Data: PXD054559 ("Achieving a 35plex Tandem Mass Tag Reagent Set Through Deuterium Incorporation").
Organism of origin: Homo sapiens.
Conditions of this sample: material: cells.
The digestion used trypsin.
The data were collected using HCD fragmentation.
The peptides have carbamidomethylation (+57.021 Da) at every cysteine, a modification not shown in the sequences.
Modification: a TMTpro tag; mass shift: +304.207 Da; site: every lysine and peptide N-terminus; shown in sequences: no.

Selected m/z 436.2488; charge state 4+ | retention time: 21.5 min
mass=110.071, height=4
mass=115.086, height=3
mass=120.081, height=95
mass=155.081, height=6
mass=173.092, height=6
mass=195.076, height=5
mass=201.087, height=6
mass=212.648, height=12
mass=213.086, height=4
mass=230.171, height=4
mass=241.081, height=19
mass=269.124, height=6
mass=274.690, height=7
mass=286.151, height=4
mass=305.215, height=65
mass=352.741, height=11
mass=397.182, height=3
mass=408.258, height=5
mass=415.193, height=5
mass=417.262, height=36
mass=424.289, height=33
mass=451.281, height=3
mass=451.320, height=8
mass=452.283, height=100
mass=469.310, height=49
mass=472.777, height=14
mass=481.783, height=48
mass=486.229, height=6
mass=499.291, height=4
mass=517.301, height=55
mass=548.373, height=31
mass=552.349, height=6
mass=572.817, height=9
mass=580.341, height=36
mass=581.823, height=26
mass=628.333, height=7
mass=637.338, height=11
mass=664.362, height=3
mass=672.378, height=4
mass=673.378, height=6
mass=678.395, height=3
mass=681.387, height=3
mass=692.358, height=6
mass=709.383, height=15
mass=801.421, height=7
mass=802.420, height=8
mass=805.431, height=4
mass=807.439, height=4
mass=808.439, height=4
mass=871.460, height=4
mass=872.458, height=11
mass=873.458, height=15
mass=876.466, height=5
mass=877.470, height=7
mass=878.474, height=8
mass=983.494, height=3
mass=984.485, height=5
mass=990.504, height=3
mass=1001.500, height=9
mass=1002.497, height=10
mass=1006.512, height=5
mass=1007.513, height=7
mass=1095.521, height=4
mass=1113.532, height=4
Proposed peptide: FQEAEERPK (99%)
Modifications: only the fixed ones
Formula: C65[13C]14H126N16[15N]4O23
Calculated mass: 1740.9656 Da
Bonds covered: 8 of 8
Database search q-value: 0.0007
Neutral mass: 1740.966 Da
Fragment annotation:
| m/z | ion |
|---|---|
| 120.081 | imm F |
| 173.092 | int EA-CO |
| 201.087 | int EA |
| 274.690 | y2++ |
| 286.151 | int ER |
| 305.215 | tag ion |
| 352.741 | y3++ |
| 397.182 | int EER-H2O |
| 408.258 | y4-H2O++ |
| 415.193 | int EER |
| 417.262 | y4++ |
| 424.289 | a1 |
| 451.320 | y1 |
| 452.283 | b1 |
| 472.777 | y5-H2O++ |
| 481.783 | y5++ |
| 486.229 | int AEER |
| 517.301 | y6++ |
| 548.373 | y2 |
| 552.349 | a2 |
| 572.817 | y7-H2O++ |
| 580.341 | b2 |
| 581.823 | y7++ |
| 681.387 | a3 |
| 692.358 | b3-NH3 |
| 709.383 | b3 |